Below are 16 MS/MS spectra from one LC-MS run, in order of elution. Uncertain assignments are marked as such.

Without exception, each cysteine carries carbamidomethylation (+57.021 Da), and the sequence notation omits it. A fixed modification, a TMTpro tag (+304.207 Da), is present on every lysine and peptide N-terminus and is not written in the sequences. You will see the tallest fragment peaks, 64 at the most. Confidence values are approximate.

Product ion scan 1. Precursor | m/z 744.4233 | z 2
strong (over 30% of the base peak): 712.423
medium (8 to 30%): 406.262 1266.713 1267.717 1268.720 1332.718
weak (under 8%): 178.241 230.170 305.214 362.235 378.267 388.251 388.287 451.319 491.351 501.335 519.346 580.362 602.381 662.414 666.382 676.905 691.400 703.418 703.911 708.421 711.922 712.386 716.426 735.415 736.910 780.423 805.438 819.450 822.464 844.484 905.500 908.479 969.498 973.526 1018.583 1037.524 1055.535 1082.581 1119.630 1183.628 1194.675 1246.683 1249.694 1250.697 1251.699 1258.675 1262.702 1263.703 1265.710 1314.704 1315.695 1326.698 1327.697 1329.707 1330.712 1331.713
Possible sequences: {"TIM[Oxidation]NQEK": 0.99}
Precursor mass error: +0.7 ppm | Peptide ends: one end was not made by the enzyme
Identified fragments: tag ion = 305.214, a1 = 378.267, b1 = 406.262, y1 = 451.319, a2 = 491.351, b2-H2O = 501.335, b2 = 519.346, y2 = 580.362, b3-CH4SO = 602.381, b3 = 666.382, y3-NH3 = 691.400, y3 = 708.421, parent-CH4SO++ = 712.423, b4-CH4SO = 716.426, parent-H2O++ = 735.415, b4 = 780.423, y4-NH3 = 805.438, y4 = 822.464, b5-CH4SO = 844.484, y5-CH4SO = 905.500, b5 = 908.479, y5 = 969.498, b6-CH4SO = 973.526, y6-CH4SO = 1018.583, b6 = 1037.524, y6 = 1082.581

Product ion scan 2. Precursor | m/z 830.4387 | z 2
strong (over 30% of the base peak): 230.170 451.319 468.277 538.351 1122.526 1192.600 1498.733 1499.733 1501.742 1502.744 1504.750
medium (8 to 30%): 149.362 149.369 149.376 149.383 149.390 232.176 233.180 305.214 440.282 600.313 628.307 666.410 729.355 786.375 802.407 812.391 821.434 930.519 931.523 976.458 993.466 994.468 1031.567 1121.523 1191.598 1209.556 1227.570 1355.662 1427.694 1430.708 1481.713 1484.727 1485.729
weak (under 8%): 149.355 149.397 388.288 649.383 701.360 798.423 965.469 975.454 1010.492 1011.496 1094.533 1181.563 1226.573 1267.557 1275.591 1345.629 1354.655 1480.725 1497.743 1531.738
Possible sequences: {"YCTTYQSK at M+1": 0.99}
Identified fragments: tag ion = 305.214, a1 = 440.282, y1 = 451.319, b1 = 468.277, y2 = 538.351, a2 = 600.313, b2 = 628.307, y3-NH3 = 649.383, y3 = 666.410, a3 = 701.360, b3 = 729.355, b4-H2O = 812.391, y5 = 930.519, y5 13C = 931.523, a5 = 965.469, b5-H2O = 975.454, b5-H2O 13C = 976.458, b5 = 993.466, b5 13C = 994.468, y6 = 1031.567, b6 = 1121.523, b6 13C = 1122.526, y7 = 1191.598, y7 13C = 1192.600

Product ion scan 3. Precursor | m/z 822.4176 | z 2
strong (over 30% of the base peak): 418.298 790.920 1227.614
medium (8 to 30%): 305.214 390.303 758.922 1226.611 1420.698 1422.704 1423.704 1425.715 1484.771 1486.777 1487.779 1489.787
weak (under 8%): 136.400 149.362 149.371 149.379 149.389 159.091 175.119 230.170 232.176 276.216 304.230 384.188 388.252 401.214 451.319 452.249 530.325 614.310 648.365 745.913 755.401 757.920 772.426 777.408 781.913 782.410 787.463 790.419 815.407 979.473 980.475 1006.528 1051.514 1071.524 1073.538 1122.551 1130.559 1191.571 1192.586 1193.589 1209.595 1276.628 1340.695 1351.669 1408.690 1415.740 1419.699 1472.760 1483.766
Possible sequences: {"M[Oxidation]AAAGNYAWVNR": 0.25}
Identified fragments: W immonium = 159.091, y1 = 175.119, tag ion = 305.214, b1 = 452.249, b3-CH4SO = 530.325, b6-CH4SO = 772.426, parent-CH4SO++ = 790.419, y8 = 979.473, y8 13C = 980.475, b8-CH4SO = 1006.528, y11 = 1192.586

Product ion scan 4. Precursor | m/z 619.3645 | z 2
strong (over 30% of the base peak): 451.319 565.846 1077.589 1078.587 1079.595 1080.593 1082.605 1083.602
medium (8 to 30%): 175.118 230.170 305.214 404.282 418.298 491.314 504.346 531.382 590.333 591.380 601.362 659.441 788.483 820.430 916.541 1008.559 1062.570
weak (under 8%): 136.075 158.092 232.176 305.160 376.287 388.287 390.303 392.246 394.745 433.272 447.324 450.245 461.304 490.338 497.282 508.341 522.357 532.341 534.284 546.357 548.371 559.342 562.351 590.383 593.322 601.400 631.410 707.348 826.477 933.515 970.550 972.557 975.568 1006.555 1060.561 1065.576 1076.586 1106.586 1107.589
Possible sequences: {"LLQEQFR": 0.80}
Identified fragments: y1-NH3 = 158.092, y1 = 175.118, y2-NH3 = 305.160, tag ion = 305.214, a1 = 390.303, b1 = 418.298, y3 = 450.245, b2 = 531.382, b3 = 659.441, y5 = 707.348, b4 = 788.483, y6 = 820.430, b5 = 916.541

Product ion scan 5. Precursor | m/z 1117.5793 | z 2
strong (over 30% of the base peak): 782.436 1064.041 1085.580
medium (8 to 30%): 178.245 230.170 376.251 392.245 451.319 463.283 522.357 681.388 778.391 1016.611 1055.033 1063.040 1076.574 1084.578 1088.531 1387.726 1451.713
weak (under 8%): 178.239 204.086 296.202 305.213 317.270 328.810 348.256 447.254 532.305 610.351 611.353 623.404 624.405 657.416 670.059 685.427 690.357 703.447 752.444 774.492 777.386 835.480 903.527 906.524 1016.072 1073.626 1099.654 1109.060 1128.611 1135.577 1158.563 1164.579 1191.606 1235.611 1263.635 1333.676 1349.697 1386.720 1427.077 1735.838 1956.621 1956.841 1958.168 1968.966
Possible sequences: {"ASFATPYGYAM[Oxidation]ETAK at M+2": 0.99}
Identified fragments: tag ion = 305.213, a1 = 348.256, b1 = 376.251, y1 = 451.319, b2 = 463.283, y2 = 522.357, b3 = 610.351, b3 13C = 611.353, y3 = 623.404, y3 13C = 624.405, b4 = 681.388, y4 = 752.444, b5 = 782.436, y5-CH4SO = 835.480, y6-CH4SO = 906.524, parent-CH4SO++ = 1084.578, b10 = 1333.676, y10-CH4SO = 1386.720, y10-CH4SO 13C = 1387.726

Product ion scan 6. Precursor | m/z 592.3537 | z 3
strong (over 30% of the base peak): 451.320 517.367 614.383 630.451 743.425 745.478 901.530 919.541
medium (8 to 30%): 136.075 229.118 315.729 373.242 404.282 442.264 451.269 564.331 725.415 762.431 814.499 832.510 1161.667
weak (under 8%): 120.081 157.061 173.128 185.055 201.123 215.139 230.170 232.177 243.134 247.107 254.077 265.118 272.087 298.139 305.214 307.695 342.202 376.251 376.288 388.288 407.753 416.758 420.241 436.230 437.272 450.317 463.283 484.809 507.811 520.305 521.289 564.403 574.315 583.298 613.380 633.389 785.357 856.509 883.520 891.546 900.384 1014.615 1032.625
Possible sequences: {"VLLDSSLEYK": 0.99}
Precursor mass error: +1.1 ppm | Peptide ends: one end was not made by the enzyme
Identified fragments: Y immonium = 136.075, int. SL-CO = 173.128, int. SL = 201.123, int. LE-CO = 215.139, int. LD = 229.118, int. LE = 243.134, tag ion = 305.214, y2++ = 307.695, int. LLD = 342.202, a1 = 376.288, b1 = 404.282, y4-NH3++ = 420.241, y1 = 451.320, b2 = 517.367, y2 = 614.383, b3 = 630.451, y3-H2O = 725.415, y3 = 743.425, b4 = 745.478, b5-H2O = 814.499, b5 = 832.510, y4 = 856.509, a6 = 891.546, b6-H2O = 901.530, b6 = 919.541, b7-H2O = 1014.615, b7 = 1032.625, b8 = 1161.667

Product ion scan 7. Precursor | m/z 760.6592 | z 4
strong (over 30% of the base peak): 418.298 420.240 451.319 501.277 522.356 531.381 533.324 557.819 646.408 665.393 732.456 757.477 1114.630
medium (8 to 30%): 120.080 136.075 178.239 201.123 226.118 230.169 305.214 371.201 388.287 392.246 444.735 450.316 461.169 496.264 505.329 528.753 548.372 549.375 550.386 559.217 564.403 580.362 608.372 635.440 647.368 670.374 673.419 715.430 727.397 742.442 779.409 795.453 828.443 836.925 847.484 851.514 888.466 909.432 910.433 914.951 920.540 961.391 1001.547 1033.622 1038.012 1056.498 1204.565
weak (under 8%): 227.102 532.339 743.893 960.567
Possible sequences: {"NGQHFIIPQM[Oxidation]ADSSLDLSELAK at M+1": 0.99}
Identified fragments: F immonium = 120.080, tag ion = 305.214, b4++ = 371.201, b5++ = 444.735, y1 = 451.319, b6++ = 501.277, y2-NH3 = 505.329, y2 = 522.356, b7++ = 557.819, int. PQM[Oxidation]AD = 559.217, y3 = 635.440, b9++ = 670.374, b10++ = 743.893, b11++ = 779.409, b12++ = 836.925, y5 = 851.514, b5 = 888.466, b14-H2O++ = 914.951, b6 = 1001.547, b16++ = 1038.012, b7 = 1114.630

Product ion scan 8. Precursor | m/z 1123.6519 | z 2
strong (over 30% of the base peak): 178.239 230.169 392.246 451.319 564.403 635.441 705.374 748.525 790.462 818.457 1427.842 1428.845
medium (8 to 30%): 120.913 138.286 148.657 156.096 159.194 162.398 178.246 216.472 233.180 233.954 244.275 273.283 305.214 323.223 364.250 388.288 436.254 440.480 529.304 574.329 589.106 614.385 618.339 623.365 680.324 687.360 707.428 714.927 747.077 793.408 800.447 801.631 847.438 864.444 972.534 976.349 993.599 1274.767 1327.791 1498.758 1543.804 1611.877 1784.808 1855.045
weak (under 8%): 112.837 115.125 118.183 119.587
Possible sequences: {"SPESLPGPALEDIAIK at M+1": 0.99}
Identified fragments: tag ion = 305.214, a1 = 364.250, b1 = 392.246, int. PGPAL = 436.254, y1 = 451.319, y2 = 564.403, b3 = 618.339, y3 = 635.441, b4-H2O = 687.360, b4 = 705.374, y4 = 748.525, a5 = 790.462, b5-H2O = 800.447, b5 = 818.457, b7 = 972.534, y11 = 1427.842, y11 13C = 1428.845

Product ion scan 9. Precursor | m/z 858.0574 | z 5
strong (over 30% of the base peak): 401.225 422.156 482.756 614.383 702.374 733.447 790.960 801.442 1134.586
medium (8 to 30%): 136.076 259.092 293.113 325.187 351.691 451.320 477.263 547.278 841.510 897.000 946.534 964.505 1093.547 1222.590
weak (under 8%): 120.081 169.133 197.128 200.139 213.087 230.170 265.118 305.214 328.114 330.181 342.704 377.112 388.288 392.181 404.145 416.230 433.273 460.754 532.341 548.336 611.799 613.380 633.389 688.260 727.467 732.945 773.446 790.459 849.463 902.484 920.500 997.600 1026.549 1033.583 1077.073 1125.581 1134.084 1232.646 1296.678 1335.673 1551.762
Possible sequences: {"GAVTSEALKDPDVCTDPVQLTTYAM[Oxidation]GVNIYK at M+1": 0.99}
Identified fragments: Y immonium = 136.076, tag ion = 305.214, int. PVQ = 325.187, int. DPD = 328.114, int. CTD = 377.112, b2 = 433.273, y1 = 451.320, b3 = 532.341, y2 = 614.383, b4 = 633.389, int. PDVCTD = 688.260, y3 = 727.467, b9++ = 733.447, b10++ = 790.960, y4 = 841.510, b6 = 849.463, b12++ = 897.000, b7-H2O = 902.484, b7 = 920.500, b13++ = 946.534, y6 = 997.600, b14++ = 1026.549, b8 = 1033.583, b15++ = 1077.073, b16-H2O++ = 1125.581, b16++ = 1134.586, b18++ = 1232.646, b19++ = 1296.678

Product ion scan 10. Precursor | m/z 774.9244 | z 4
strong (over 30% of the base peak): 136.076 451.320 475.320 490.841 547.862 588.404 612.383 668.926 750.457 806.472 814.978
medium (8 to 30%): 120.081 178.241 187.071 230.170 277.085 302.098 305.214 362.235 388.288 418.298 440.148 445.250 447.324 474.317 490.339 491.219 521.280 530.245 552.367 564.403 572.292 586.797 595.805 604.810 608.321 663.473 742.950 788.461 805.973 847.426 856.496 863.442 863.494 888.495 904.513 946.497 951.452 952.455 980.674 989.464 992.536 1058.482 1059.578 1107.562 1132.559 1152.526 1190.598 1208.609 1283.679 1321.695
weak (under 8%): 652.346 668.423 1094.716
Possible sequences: {"GIIW[Dioxidation]GEDTLM[Oxidation]EYLENPKK": 0.90}
Precursor mass error: +0.5 ppm
Identified fragments: Y immonium = 136.076, int. GE = 187.071, int. M[Oxidation]E = 277.085, int. GED = 302.098, tag ion = 305.214, b1 = 362.235, int. M[Oxidation]EY = 440.148, a2 = 447.324, y1 = 451.320, b2 = 475.320, y3++ = 490.841, int. TLM[Oxidation]E = 491.219, y4++ = 547.862, b3 = 588.404, y5++ = 612.383, y6++ = 668.926, y7++ = 750.457, b4-H2O = 788.461, y8-H2O++ = 805.973, b4 = 806.472, y8++ = 814.978, y9-CH4SO++ = 856.496, b5 = 863.494, y9++ = 888.495, y3 = 980.674, b6 = 992.536, y4 = 1094.716, b7 = 1107.562, b8-H2O = 1190.598, b8 = 1208.609, b9 = 1321.695

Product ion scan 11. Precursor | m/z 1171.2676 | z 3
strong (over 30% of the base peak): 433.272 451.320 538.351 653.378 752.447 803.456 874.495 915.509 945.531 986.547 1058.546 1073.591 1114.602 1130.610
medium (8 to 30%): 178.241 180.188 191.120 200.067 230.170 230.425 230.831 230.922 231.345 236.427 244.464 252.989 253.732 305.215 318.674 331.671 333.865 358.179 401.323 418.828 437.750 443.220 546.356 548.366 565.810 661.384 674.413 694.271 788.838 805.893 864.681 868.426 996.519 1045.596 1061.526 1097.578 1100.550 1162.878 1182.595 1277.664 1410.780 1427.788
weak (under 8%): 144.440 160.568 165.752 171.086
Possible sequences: {"QLQEAAQGPTVTM[Oxidation]TTNELYQAYVDSK at M+1": 0.85, "QLQEAAQGPTVTM[Oxidation]TTN[Deamidated]ELYQAYVDSK": 0.15}
Identified fragments (top candidate): tag ion = 305.215, b1 = 433.272, y1 = 451.320, y2 = 538.351, b2 = 546.356, y3 = 653.378, b3 = 674.413, y4 = 752.447, b4 = 803.456, b5 = 874.495, y5 = 915.509, b6 = 945.531, y6 = 986.547, a7 = 1045.596, b7 = 1073.591, y7-NH3 = 1097.578, y7 = 1114.602, b8 = 1130.610, y8 = 1277.664, b11 = 1427.788

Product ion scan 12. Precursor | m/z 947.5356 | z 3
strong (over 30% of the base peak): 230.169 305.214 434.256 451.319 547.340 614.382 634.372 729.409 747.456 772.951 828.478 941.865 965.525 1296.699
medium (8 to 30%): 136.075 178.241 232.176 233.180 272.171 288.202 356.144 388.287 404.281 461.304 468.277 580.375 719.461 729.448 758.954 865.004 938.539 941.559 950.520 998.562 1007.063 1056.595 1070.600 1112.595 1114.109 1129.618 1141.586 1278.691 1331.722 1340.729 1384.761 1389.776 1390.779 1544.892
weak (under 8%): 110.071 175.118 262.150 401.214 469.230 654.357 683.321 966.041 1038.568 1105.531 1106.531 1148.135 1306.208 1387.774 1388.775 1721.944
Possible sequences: {"EISLW[Dioxidation]FKPEELVDYK": 0.90}
Precursor mass error: +0.7 ppm
Identified fragments: Y immonium = 136.075, tag ion = 305.214, int. PEE = 356.144, b1 = 434.256, y1 = 451.319, int. PEEL = 469.230, b2 = 547.340, int. FK = 580.375, y2 = 614.382, b3 = 634.372, int. PEELVD = 683.321, a4 = 719.461, y3 = 729.409, b4-H2O = 729.448, b4 = 747.456, b7++ = 772.951, y4 = 828.478, y9++ = 865.004, y10++ = 938.539, y5 = 941.559, parent-NH3+++ = 941.865, b10++ = 950.520, b5 = 965.525, b11++ = 1007.063, y11-H2O++ = 1038.568, b12++ = 1056.595, y6 = 1070.600, b6 = 1112.595, b13++ = 1114.109, y8-H2O = 1278.691, y8 = 1296.699, b7 = 1544.892

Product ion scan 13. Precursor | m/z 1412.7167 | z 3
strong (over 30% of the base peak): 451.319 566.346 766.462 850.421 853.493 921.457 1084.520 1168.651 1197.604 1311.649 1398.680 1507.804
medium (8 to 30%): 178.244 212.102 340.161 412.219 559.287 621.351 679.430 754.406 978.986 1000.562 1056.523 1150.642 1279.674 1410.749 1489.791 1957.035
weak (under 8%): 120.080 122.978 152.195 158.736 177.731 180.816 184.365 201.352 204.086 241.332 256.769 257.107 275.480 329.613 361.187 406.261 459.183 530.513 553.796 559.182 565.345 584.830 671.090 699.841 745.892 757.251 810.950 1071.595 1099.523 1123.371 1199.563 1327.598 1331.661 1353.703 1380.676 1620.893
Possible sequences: {"TSQNDAYLNSPSLNFVTDNQTLPNQPAFSSIDK at M+1": 0.90, "TSQNDAYLNSPSLNFVTDN[Deamidated]QTLPNQPAFSSIDK": 0.05}
Identified fragments (top candidate): F immonium = 120.080, int. PN = 212.102, int. PNQ = 340.161, int. NFV = 361.187, b1 = 406.261, int. LNSP = 412.219, y1 = 451.319, int. TDNQ = 459.183, int. PSLNF = 559.287, y2 = 566.346, y8++ = 584.830, b3 = 621.351, y3 = 679.430, y11-NH3++ = 745.892, y11++ = 754.406, y4 = 766.462, y12++ = 810.950, b5 = 850.421, y5 = 853.493, b6 = 921.457, y6 = 1000.562, a7 = 1056.523, y7 = 1071.595, b7 = 1084.520, y8-H2O = 1150.642, y8 = 1168.651, b8 = 1197.604, y9-NH3 = 1279.674, b9 = 1311.649, b10-H2O = 1380.676, b10 = 1398.680, y10 = 1410.749, y11-H2O = 1489.791, y11 = 1507.804, y12 = 1620.893

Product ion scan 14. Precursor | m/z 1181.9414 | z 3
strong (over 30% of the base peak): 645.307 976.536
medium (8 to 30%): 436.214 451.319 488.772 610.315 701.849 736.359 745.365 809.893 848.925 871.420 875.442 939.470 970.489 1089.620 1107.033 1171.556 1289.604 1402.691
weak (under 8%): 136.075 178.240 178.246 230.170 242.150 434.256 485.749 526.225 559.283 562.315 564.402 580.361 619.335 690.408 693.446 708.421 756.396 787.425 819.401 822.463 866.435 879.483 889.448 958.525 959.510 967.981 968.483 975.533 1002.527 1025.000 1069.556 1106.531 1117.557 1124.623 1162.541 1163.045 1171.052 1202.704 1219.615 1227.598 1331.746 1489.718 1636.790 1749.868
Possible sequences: {"EGQHDVFGDISFLQGNYELLPGNQEK at M+1": 0.99}
Identified fragments: Y immonium = 136.075, int. LQ = 242.150, b1 = 434.256, b5++ = 436.214, y1 = 451.319, b6++ = 485.749, y6++ = 488.772, int. PGNQE = 526.225, b7++ = 559.283, y2 = 580.361, b3 = 619.335, b9++ = 645.307, y3-H2O = 690.408, b10++ = 701.849, y3 = 708.421, b11-H2O++ = 736.359, b11++ = 745.365, b4 = 756.396, b12-H2O++ = 809.893, y4 = 822.463, b13-H2O++ = 866.435, b5 = 871.420, b13++ = 875.442, y5 = 879.483, b14++ = 939.470, y6-H2O = 958.525, y6-NH3 = 959.510, b15++ = 967.981, b15++ 13C = 968.483, b6 = 970.489, y6 = 976.536, b16++ = 1025.000, y7 = 1089.620, b17++ = 1106.531, b17++ 13C = 1107.033, b7 = 1117.557, b18-NH3++ = 1162.541, b18-NH3++ 13C = 1163.045, b18++ = 1171.052, b18++ 13C = 1171.556, y8 = 1202.704, b19++ = 1227.598, b9 = 1289.604, y9 = 1331.746, b10 = 1402.691, b11 = 1489.718, b12 = 1636.790, b13 = 1749.868

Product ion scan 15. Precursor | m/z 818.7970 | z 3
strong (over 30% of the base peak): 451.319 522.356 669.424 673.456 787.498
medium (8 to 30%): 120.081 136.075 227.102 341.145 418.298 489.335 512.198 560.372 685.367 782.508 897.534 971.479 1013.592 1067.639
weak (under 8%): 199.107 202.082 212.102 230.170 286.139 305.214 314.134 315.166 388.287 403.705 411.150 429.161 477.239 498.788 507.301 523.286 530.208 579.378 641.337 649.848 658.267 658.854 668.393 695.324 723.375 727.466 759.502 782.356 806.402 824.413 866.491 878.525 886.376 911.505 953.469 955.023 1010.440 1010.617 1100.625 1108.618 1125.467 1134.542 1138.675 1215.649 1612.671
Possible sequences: {"LAALNPESN[Deamidated]TAGLDIFAK": 0.99}
Precursor mass error: +1.2 ppm
Identified fragments: F immonium = 120.081, int. PE-CO = 199.107, int. NP = 212.102, int. PE = 227.102, int. GLD = 286.139, tag ion = 305.214, int. PES = 314.134, int. NPE = 341.145, b1 = 418.298, int. PESN[Deamidated] = 429.161, y1 = 451.319, b2 = 489.335, y2 = 522.356, int. PESN[Deamidated]T = 530.208, b3 = 560.372, y3 = 669.424, b4 = 673.456, a5 = 759.502, y4 = 782.508, b5 = 787.498, y5 = 897.534, y6 = 1010.617, b7 = 1013.592, y7 = 1067.639, b8 = 1100.625, y8 = 1138.675, b9 = 1215.649

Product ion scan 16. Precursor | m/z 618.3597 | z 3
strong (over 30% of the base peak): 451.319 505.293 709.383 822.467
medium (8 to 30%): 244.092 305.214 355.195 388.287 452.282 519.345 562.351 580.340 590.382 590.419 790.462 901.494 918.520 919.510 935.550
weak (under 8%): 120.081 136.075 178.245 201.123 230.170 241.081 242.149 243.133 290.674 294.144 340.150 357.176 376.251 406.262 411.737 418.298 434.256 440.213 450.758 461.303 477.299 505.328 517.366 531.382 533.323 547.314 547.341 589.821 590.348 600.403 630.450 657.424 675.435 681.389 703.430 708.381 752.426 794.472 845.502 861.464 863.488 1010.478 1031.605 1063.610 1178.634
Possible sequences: {"FQELLQDLE[Dehydrated]K": 0.90}
Precursor mass error: -1.0 ppm
Identified fragments: F immonium = 120.081, int. LQ = 242.149, int. EL = 243.133, int. QD = 244.092, tag ion = 305.214, int. DLE[Dehydrated] = 340.150, int. LQD = 357.176, y5-H2O++ = 450.758, y1 = 451.319, b1 = 452.282, y2 = 562.351, b2 = 580.340, y3-H2O = 657.424, y3 = 675.435, a3 = 681.389, b3 = 709.383, y4 = 790.462, a4 = 794.472, b4 = 822.467, y5-NH3 = 901.494, y5 = 918.520, b5 = 935.550, y6 = 1031.605, b6 = 1063.610, b7 = 1178.634

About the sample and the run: The sample was prepared from Homo sapiens. Recorded for this sample: strain: GSC456; material: glioblastoma stem cells; health: glioblastoma; fraction: 04. Proteins were proteolysed with trypsin. The measurements used Orbitrap Fusion Lumos as the mass spectrometer and HCD for fragmentation.